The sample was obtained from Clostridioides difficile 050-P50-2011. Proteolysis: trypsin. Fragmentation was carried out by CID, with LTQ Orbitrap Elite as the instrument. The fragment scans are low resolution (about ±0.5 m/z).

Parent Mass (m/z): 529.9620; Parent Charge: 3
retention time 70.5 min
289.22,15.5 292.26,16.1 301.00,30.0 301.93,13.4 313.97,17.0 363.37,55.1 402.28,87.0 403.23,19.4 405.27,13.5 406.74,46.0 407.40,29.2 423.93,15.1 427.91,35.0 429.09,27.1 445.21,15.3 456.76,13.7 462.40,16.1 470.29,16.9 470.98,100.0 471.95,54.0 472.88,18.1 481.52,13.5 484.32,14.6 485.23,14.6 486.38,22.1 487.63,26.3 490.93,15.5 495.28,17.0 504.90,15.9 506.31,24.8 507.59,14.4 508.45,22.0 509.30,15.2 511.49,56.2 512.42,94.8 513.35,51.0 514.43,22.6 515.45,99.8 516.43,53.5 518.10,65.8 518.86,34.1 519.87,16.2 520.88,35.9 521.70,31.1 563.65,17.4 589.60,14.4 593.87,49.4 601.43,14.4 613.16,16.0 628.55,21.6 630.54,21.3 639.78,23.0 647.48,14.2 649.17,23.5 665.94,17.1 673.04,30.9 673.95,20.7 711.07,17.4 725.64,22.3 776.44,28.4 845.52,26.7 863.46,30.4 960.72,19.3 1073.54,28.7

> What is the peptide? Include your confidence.
AGYIEIESPIILNR
How sure: 0.99
Not ruled out: nothing close

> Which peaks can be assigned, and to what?
289.22,y2
292.26,b3
363.37,y6++
402.28,y3
403.23,y3 isotope
405.27,b4
406.74,y7++
506.31,a5
515.45,y4
593.87,b11++
628.55,y5
647.48,b6
649.17,y11++
725.64,y6
776.44,b7
863.46,b8
1073.54,b10

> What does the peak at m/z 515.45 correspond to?
Assignment for m/z 515.45: y4, i.e. the last 4 residues (ILNR), charge 1+.

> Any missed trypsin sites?
The peptide contains none.

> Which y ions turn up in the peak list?
y2, y3, y4, y5, y6, y7 and y11.